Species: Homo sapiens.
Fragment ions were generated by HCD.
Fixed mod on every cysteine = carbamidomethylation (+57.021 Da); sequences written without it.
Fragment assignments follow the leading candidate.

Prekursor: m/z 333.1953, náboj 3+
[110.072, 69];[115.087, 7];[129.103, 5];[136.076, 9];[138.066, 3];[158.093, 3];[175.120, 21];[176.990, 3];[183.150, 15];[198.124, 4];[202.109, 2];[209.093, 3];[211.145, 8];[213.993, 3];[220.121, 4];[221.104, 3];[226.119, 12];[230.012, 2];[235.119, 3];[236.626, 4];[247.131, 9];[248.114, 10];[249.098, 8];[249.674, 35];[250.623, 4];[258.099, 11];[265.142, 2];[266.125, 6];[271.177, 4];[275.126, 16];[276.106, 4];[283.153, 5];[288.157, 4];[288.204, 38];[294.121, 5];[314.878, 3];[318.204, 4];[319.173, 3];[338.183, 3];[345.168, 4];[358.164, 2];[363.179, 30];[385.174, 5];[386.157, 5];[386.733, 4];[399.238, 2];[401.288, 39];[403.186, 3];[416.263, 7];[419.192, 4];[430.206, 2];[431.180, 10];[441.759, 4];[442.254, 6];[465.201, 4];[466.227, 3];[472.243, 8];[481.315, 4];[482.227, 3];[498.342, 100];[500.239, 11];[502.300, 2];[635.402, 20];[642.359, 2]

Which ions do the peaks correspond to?
y1 (175.12); y2 (288.20); y3 (401.29); y4 (498.34); y4²⁺ (249.67); y5 (635.40); y5²⁺ (318.20); y6²⁺ (386.73); b2 (226.12); b3 (363.18); b4 (500.24); b4²⁺ (250.62); y1-NH3 (158.09); y2-NH3 (271.18); y4-NH3 (481.32); y7-NH3²⁺ (442.25); b2-NH3 (209.09); b3-H2O (345.17); b4-H2O (482.23); a2 (198.12); a4 (472.24); int PL-CO (183.15); int PL (211.15); int HP (235.12); int HH-CO (247.13); int QH (266.13); int HH (275.13); int QHH (403.19); imm H (110.07)

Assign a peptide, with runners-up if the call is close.
PQHHPLLR
ID confidence: 99%

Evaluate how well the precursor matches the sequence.
Theory gives m/z 333.1945; the error is then +2.3 ppm.

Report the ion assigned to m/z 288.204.
The peak at m/z 288.204 belongs to y2, i.e. the last 2 residues (LR), charge 1+.

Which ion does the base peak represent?
The peak at m/z 498.342 is y4: the last 4 residues (PLLR), charge 1+.